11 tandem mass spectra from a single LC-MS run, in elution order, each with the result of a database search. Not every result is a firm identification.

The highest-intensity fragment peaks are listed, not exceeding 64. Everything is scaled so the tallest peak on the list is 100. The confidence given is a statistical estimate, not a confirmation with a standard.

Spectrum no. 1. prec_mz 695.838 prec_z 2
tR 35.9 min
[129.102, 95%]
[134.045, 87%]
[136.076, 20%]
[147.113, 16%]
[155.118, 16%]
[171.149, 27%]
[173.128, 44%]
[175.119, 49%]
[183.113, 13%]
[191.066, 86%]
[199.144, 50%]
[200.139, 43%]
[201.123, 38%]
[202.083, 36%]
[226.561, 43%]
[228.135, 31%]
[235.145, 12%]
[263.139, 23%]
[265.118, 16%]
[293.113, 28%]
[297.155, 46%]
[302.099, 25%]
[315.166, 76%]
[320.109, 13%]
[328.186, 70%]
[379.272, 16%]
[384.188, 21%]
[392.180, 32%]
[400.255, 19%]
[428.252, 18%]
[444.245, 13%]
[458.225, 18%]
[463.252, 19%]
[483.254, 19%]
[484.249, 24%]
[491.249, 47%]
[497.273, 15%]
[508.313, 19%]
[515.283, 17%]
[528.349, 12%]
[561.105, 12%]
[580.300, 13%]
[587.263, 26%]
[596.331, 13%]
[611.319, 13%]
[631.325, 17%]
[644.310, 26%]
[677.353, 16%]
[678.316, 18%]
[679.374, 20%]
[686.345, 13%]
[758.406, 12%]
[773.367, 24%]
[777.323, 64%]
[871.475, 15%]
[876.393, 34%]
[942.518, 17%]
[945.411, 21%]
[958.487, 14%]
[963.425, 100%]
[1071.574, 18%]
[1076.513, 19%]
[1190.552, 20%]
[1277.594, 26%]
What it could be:
- ISNLSVKEAEEGD (confidence 99%)
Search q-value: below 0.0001 | Residues whose order the peaks leave open: K7-A9
Marked peaks:
| m/z | ion |
|---|---|
| 963.43 | y9 |
| 134.05 | y1 |
| 191.07 | y2 |
| 315.17 | b3 |
| 777.32 | y7 |
| 297.16 | b3-H2O |
| 173.13 | a2 |
| 200.14 | int NL-CO |
| 201.12 | b2 |
| 202.08 | int SN |
| 876.39 | y8 |
| 228.14 | int NL |
| 1277.59 | y12 |
| 587.26 | y11-NH3++ |
| 302.10 | y3-H2O |
| 945.41 | y9-H2O |
| 1190.55 | y11 |
| 463.25 | b9-NH3++ |
| 1076.51 | y10 |
| 400.26 | a4 |
| 428.25 | b4 |
| 1071.57 | b10 |
| 458.23 | int KEAE |
| 942.52 | b9 |
| 515.28 | b5 |
| 497.27 | b5-H2O |
| 183.11 | b2-H2O |
| 444.25 | int SVKE |
| 320.11 | y3 |

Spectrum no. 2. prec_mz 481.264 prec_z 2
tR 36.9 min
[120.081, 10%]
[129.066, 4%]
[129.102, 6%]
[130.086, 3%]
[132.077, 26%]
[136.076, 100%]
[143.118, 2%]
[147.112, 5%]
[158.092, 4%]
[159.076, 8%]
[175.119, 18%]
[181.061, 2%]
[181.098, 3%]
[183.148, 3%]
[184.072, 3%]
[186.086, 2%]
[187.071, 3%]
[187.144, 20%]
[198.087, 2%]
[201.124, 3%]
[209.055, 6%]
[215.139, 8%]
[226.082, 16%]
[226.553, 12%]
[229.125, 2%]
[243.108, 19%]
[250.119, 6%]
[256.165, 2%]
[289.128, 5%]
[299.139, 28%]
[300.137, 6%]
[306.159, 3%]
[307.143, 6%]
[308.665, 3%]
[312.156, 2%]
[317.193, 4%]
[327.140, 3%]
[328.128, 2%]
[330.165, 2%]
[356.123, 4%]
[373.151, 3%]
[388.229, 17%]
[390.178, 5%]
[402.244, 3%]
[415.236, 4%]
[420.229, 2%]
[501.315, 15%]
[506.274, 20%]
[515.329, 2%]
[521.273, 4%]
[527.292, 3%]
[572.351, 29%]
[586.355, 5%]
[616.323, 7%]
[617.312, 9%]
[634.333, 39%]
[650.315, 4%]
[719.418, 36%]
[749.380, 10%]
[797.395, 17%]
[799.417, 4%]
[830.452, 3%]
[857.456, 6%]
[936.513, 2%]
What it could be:
- NQFAIAAAR (confidence 99%)
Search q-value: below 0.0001 | Residues whose order the peaks leave open: N1-Q2
Marked peaks:
| m/z | ion |
|---|---|
| 719.42 | y7 |
| 572.35 | y6 |
| 243.11 | b2 |
| 175.12 | y1 |
| 388.23 | y4 |
| 226.08 | b2-NH3 |
| 501.32 | y5 |
| 120.08 | immonium F |
| 390.18 | b3 |
| 317.19 | y3 |
| 158.09 | y1-NH3 |
| 373.15 | b3-NH3 |
| 830.45 | y8-NH3 |
| 256.17 | int AIA |

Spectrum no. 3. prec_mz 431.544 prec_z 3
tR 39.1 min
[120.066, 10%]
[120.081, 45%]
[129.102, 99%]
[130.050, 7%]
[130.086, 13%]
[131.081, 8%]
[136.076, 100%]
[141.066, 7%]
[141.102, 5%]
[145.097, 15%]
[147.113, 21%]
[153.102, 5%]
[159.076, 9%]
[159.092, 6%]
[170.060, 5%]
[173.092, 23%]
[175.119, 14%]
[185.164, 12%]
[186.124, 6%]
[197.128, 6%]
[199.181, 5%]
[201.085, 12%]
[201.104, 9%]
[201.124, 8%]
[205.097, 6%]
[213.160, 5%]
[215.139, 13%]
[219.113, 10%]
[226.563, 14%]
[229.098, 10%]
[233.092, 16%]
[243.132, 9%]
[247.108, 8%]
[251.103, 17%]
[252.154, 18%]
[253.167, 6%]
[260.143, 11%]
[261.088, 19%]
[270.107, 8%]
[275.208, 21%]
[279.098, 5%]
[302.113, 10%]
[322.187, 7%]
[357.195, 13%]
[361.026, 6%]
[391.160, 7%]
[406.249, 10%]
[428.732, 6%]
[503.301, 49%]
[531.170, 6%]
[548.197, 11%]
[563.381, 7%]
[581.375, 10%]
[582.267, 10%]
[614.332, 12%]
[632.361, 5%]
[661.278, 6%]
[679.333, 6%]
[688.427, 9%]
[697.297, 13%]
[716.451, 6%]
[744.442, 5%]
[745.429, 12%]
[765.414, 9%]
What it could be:
- DYSAE(-h2o)LEPMKK (confidence 60%)
- D(-h2o)YSAELEPMKK (confidence 15%)
- DYS(-h2o)AELEPMKK (confidence 10%)
Too few site-determining ions to place the modification firmly.
Marked peaks for the leading candidate:
| m/z | ion |
|---|---|
| 136.08 | immonium Y |
| 129.10 | y1-H2O |
| 503.30 | y4 |
| 275.21 | y2 |
| 147.11 | y1 |
| 261.09 | b2-H2O |
| 252.15 | y4++ |
| 251.10 | a2 |
| 130.09 | y1-NH3 |
| 357.20 | int PMK |
| 745.43 | y6 |
| 614.33 | y5-H2O |
| 548.20 | b5 |
| 406.25 | y3 |
| 270.11 | int SAE(-h2o) |
| 428.73 | y7++ |
| 661.28 | b6 |
| 279.10 | b2 |

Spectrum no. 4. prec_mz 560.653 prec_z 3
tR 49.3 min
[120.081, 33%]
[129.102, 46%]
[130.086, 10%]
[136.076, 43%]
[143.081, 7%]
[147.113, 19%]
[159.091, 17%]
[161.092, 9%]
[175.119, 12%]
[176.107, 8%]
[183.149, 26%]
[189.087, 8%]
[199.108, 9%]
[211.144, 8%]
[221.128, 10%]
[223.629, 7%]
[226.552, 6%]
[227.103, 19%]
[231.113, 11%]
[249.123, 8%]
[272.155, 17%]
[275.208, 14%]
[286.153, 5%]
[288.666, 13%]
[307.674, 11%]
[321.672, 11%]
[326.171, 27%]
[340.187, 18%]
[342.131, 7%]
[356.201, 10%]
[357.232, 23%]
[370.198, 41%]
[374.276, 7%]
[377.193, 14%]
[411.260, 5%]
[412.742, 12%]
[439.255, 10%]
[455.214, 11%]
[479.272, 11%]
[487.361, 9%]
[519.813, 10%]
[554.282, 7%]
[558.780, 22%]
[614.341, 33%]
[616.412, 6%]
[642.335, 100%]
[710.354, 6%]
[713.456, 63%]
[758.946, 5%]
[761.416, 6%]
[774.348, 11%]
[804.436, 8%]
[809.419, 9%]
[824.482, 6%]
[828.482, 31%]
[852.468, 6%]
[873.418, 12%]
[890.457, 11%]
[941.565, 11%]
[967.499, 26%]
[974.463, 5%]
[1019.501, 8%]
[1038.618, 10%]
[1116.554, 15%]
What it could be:
- YGRPPAPIDPELVKK (confidence 99%)
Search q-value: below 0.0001 | Residues whose order the peaks leave open: G2-R3, P10-E11
Marked peaks:
| m/z | ion |
|---|---|
| 642.34 | b6 |
| 713.46 | y6 |
| 129.10 | y1-H2O |
| 136.08 | immonium Y |
| 370.20 | b7++ |
| 614.34 | a6 |
| 828.48 | y7 |
| 326.17 | int PID |
| 183.15 | int PI-CO |
| 967.50 | b9 |
| 357.23 | y6++ |
| 227.10 | int PE |
| 147.11 | y1 |
| 340.19 | int PEL |
| 275.21 | y2 |
| 377.19 | b3 |
| 321.67 | b6++ |
| 941.57 | y8 |
| 455.21 | int IDPE |
| 439.26 | int PELV |
| 519.81 | y9++ |
| 1038.62 | y9 |
| 130.09 | y1-NH3 |
| 487.36 | y4 |
| 199.11 | int PE-CO |
| 211.14 | int PI |
| 342.13 | int DPE |
| 374.28 | y3 |
| 852.47 | b8 |
| 824.48 | a8 |
| 286.15 | b5++ |
| 758.95 | y14++ |

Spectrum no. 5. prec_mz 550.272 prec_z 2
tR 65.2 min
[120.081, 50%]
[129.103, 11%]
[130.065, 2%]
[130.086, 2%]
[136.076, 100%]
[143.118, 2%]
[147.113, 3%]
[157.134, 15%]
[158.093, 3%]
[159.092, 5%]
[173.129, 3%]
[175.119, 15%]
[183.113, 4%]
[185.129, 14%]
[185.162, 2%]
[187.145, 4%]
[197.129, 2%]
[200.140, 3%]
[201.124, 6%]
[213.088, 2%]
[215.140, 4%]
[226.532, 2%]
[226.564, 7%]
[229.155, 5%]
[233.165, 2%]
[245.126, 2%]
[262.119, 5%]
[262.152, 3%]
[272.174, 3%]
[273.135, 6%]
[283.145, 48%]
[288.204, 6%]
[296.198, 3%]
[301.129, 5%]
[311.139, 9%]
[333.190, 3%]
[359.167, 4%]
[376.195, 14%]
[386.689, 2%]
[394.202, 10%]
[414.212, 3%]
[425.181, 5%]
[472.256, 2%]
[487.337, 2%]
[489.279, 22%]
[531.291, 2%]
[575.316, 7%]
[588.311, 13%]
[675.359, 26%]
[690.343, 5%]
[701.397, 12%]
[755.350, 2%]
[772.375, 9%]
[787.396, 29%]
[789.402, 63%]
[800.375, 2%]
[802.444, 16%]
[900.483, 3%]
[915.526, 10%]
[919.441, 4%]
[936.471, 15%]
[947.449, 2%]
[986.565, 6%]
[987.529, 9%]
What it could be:
- YFNWINSR (confidence 99%)
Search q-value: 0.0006 | Residues whose order the peaks leave open: none
Marked peaks:
| m/z | ion |
|---|---|
| 136.08 | immonium Y |
| 789.40 | y6 |
| 120.08 | immonium F |
| 283.15 | a2 |
| 675.36 | y5 |
| 489.28 | y4 |
| 175.12 | y1 |
| 936.47 | y7 |
| 376.20 | y3 |
| 772.38 | y6-NH3 |
| 311.14 | b2 |
| 273.14 | int NW-CO |
| 425.18 | b3 |
| 262.12 | int FN |
| 301.13 | int NW |
| 159.09 | immonium W |
| 919.44 | y7-NH3 |
| 359.17 | y3-NH3 |
| 262.15 | y2 |
| 158.09 | y1-NH3 |
| 414.21 | int NWI |
| 472.26 | y4-NH3 |
| 245.13 | y2-NH3 |
| 386.69 | y6-NH3++ |

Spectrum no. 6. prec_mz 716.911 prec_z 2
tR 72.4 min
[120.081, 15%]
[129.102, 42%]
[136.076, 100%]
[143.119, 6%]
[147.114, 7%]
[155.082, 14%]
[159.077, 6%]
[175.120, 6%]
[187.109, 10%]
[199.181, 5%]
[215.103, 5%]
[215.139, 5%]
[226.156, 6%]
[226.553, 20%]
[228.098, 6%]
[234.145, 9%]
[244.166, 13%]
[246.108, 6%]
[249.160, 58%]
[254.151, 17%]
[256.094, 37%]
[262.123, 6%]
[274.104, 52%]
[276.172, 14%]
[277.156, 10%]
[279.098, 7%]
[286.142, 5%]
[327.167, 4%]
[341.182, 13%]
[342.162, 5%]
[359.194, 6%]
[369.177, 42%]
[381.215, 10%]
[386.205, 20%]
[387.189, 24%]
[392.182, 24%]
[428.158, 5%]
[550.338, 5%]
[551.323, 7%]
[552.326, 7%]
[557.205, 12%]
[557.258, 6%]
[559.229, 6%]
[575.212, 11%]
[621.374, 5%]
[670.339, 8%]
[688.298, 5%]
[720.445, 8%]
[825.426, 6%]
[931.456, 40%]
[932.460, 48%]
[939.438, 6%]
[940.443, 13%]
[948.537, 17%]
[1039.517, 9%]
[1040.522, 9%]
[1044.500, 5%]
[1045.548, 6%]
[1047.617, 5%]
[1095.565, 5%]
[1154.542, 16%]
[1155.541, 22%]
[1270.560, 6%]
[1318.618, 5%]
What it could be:
- LLSHVAVVEVPGVN (confidence 75%)
Marked peaks:
| m/z | ion |
|---|---|
| 369.18 | y4-NH3 |
| 386.21 | y4 |
| 720.45 | b7 |
| 621.37 | b6 |
| 550.34 | b5 |
| 199.18 | a2 |
| 215.10 | y2-NH3 |
| 1047.62 | b10 |

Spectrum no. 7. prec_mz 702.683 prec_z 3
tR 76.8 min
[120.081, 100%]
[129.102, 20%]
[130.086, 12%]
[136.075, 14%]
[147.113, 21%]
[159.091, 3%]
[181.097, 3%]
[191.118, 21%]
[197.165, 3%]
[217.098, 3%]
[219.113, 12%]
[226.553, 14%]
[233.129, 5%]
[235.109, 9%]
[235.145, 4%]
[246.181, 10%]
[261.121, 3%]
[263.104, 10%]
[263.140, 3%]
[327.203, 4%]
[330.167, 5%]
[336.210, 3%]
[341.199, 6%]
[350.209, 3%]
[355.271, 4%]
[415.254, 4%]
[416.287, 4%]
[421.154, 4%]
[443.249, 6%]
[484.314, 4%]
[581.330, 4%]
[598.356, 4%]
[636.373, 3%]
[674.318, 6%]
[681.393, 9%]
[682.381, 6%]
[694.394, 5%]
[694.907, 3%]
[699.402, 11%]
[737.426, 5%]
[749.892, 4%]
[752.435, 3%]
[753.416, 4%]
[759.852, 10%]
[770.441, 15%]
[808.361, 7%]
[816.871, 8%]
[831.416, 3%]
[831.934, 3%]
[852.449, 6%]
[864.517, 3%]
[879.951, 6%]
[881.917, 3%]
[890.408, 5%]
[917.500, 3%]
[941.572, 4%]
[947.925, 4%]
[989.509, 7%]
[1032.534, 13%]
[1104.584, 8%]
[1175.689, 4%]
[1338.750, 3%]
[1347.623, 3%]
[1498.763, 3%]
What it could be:
- AFEPYC(cam)YAYSLRPIVEK (confidence 98%)
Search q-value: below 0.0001 | Residues whose order the peaks leave open: A1-F2, A8-Y9, S10-E16
Marked peaks:
| m/z | ion |
|---|---|
| 120.08 | immonium F |
| 147.11 | y1 |
| 191.12 | a2 |
| 129.10 | y1-H2O |
| 136.08 | immonium Y |
| 219.11 | b2 |
| 130.09 | y1-NH3 |
| 235.11 | int YA |
| 879.95 | y14++ |
| 233.13 | int PY-CO |
| 1175.69 | y10 |
| 749.89 | y12++ |
| 421.15 | int PYC(cam) |
| 941.57 | y8 |
| 1338.75 | y11 |
| 831.42 | y13++ |
| 1498.76 | y12 |
| 261.12 | int PY |

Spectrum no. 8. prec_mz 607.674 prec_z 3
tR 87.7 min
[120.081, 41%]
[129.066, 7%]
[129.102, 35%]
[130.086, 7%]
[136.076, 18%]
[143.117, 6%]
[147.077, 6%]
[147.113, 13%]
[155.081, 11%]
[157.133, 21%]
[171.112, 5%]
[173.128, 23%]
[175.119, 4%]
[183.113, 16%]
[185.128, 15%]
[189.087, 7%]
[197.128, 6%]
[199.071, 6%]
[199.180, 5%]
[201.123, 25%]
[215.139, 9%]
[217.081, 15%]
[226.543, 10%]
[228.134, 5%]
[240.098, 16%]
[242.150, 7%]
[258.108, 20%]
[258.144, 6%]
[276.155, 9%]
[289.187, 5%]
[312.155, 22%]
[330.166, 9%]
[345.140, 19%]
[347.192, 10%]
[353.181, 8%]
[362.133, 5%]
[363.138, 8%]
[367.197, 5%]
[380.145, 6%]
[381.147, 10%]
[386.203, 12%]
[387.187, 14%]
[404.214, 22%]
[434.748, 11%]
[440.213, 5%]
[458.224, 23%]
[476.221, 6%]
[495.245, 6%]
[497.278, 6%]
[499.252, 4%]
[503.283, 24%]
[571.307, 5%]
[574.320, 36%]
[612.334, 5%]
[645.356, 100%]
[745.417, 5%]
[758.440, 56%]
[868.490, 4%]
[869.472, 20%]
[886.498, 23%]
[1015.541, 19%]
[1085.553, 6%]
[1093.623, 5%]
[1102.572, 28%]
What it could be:
- AIFPGIQ(deam)GGPLMHVIAAK (confidence 60%)
Marked peaks:
| m/z | ion |
|---|---|
| 120.08 | immonium F |
| 129.10 | y1-H2O |
| 201.12 | y2-NH3 |
| 157.13 | a2 |
| 185.13 | b2 |
| 147.11 | y1 |
| 130.09 | y1-NH3 |
| 497.28 | y15+++ |
| 1093.62 | y11 |
| 745.42 | y15++ |
| 289.19 | y3 |

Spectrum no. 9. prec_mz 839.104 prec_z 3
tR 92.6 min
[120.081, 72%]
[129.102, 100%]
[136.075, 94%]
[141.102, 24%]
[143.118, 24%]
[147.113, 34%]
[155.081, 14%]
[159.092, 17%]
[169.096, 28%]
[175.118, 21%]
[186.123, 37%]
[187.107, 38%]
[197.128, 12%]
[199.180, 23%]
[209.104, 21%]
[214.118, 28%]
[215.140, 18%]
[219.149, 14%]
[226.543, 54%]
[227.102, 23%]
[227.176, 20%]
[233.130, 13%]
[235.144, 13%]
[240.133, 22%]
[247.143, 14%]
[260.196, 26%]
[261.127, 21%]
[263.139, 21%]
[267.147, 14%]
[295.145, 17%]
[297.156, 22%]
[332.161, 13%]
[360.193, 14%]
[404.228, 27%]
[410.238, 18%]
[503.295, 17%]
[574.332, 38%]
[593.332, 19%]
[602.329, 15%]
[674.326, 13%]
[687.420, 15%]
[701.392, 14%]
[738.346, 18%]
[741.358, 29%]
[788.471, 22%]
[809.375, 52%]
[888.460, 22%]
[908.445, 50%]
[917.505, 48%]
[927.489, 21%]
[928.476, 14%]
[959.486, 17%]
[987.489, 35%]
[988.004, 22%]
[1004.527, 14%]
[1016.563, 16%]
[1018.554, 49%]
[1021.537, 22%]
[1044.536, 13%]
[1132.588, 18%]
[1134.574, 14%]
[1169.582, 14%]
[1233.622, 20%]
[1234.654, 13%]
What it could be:
- AHLDDSVAVIM(ox)LTNPNTLGLFEK picked at isotope +1 (confidence 90%)
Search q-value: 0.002 | Residues whose order the peaks leave open: A1-H2, L3-V7, M11-T13, P15-N16, T17-L18, G19-E22
Marked peaks:
| m/z | ion |
|---|---|
| 129.10 | y1-H2O |
| 120.08 | immonium F |
| 809.38 | b8 |
| 908.45 | b9 |
| 1018.55 | y9 |
| 147.11 | y1 |
| 404.23 | y7++ |
| 1021.54 | b10 |
| 209.10 | b2 |
| 593.33 | y5 |
| 1132.59 | y10 |
| 738.35 | b7 |
| 360.19 | int VIM(ox) |

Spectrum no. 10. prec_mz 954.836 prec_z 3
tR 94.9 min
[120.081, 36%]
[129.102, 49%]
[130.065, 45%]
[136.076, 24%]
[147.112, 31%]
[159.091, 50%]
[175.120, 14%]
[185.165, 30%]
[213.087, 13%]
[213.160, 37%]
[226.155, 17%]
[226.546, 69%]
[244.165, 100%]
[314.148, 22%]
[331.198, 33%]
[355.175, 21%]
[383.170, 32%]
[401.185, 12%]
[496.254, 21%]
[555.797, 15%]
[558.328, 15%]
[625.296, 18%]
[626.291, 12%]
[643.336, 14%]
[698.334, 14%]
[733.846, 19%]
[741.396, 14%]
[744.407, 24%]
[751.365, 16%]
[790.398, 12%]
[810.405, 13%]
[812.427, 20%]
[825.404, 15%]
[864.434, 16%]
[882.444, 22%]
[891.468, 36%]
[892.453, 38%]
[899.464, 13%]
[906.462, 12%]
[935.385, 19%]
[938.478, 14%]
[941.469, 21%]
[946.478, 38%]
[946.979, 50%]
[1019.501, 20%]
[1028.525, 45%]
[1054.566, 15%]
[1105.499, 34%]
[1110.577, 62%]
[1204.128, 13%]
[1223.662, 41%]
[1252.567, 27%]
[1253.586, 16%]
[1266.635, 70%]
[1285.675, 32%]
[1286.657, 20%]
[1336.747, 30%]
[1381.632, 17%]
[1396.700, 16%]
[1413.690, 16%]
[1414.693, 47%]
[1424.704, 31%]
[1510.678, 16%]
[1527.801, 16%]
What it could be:
- KGIVSPVAGDADILIM(ox)PDIEAGNIFYK (confidence 90%)
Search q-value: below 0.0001 | Residues whose order the peaks leave open: K1-D12, P17-D18, G22-Y26
Marked peaks:
| m/z | ion |
|---|---|
| 1266.64 | y11 |
| 1110.58 | b12 |
| 129.10 | y1-H2O |
| 1223.66 | b13 |
| 120.08 | immonium F |
| 147.11 | y1 |
| 1336.75 | b14 |
| 136.08 | immonium Y |
| 941.47 | y8 |
| 812.43 | y7 |
| 625.30 | y11-NH3++ |
| 1413.69 | y12 |
| 1054.57 | y9 |
| 555.80 | b12++ |
| 741.40 | y6 |
| 698.33 | y12-H2O++ |

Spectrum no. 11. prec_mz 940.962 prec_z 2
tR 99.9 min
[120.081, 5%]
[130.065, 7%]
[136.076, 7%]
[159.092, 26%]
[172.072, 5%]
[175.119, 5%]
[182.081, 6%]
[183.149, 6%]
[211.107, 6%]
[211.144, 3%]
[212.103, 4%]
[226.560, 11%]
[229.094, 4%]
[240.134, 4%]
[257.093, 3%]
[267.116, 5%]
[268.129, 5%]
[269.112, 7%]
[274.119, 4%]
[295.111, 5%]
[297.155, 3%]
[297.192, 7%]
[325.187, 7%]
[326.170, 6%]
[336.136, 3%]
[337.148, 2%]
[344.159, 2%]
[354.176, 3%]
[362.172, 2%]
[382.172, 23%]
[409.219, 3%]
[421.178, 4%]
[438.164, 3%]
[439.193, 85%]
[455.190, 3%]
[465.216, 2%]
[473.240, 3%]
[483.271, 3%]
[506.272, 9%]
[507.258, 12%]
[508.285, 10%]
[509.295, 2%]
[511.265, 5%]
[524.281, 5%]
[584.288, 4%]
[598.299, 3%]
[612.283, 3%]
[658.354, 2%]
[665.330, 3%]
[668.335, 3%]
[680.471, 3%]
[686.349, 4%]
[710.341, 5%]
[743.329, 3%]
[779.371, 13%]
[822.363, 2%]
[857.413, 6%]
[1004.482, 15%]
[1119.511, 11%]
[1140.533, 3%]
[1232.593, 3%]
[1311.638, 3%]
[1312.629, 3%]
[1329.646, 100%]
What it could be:
- LD(-h2o)GNGIPLDFFSDVYAR (confidence 90%)
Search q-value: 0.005 | Residues whose order the peaks leave open: L1-D2, S12-D13, Y15-A16
Marked peaks:
| m/z | ion |
|---|---|
| 1329.65 | y11 |
| 439.19 | b5 |
| 382.17 | b4 |
| 1004.48 | y8 |
| 1119.51 | y9 |
| 508.29 | y4 |
| 136.08 | immonium Y |
| 211.11 | b2 |
| 326.17 | int PLD |
| 183.15 | int IP-CO |
| 857.41 | y7 |
| 268.13 | b3 |
| 120.08 | immonium F |
| 710.34 | y6 |
| 175.12 | y1 |
| 172.07 | int GN |
| 240.13 | a3 |
| 421.18 | b5-H2O |
| 229.09 | int GNG |
| 1232.59 | y10 |
| 1312.63 | y11-NH3 |
| 409.22 | y3 |
| 1311.64 | y11-H2O |
| 354.18 | a4 |
| 665.33 | y11++ |
| 473.24 | int PLDF |
| 211.14 | int IP |

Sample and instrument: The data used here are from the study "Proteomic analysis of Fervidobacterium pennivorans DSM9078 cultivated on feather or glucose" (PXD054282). Sample from Fervidobacterium pennivorans DSM 9078. Conditions of this sample: strain: DSM 9078; genome: CP003260. The peptides result from digestion with trypsin. Source instrument: Orbitrap Exploris 480.